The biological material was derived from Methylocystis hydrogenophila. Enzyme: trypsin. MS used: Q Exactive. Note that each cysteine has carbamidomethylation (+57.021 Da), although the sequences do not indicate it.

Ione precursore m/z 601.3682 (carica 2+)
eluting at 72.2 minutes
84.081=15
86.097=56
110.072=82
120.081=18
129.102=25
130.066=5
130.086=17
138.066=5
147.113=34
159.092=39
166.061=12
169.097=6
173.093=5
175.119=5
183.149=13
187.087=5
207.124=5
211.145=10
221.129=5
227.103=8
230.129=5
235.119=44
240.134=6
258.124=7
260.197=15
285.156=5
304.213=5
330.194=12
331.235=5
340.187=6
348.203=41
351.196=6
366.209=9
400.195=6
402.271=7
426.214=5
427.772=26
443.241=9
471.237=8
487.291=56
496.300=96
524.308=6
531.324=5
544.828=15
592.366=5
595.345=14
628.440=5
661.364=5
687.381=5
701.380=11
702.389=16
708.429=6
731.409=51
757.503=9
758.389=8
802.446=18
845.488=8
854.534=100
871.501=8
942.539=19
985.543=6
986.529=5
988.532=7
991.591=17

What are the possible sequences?
LPHPEILAALK (very high)

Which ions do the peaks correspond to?
147.113 = y1, 260.197 = y2, 331.235 = y3, 402.271 = y4, 628.440 = y6, 854.534 = y8, 427.772 = y8^2, 991.591 = y9, 496.300 = y9^2, 544.828 = y10^2, 211.145 = b2, 348.203 = b3, 687.381 = b6, 871.501 = b8, 942.539 = b9, 129.102 = y1-H2O, 130.086 = y1-NH3, 487.291 = y9-H2O^2, 330.194 = b3-H2O, 183.149 = a2, 592.366 = prec-H2O^2, 207.124 = PH-CO internal, 227.103 = PE internal, 235.119 = PH internal, 340.187 = PEI internal, 524.308 = PEILA internal, 595.345 = PEILAA internal, 84.081 = K-NH3 immonium, 86.097 = L/I immonium, 110.072 = H immonium

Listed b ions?
b2, b3, b6, b8 and b9.